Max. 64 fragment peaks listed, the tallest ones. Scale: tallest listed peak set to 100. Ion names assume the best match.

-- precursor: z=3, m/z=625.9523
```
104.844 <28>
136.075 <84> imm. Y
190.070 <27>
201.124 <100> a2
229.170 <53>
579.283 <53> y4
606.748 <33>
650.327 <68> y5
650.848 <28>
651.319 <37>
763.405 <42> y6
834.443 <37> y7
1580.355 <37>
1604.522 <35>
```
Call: DIDAGEYDYAIAFQER
Confidence in the match: probable
Intensity explained: 58% | Bonds covered: 4 of 15 | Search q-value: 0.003 | Stretches of unproven order: D1-Y9, F13-R16

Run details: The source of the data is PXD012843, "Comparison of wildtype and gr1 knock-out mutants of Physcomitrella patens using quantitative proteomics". Sampled organism(s): Physcomitrium patens. Experimental condition: material: protonema; treatment: high light; time: 1 h; mixed genotypes: wild type background (plastid roGFP2 sensor line) and gr1 knockout. Digestion: trypsin. Spectra from Q Exactive, fragmentation method HCD.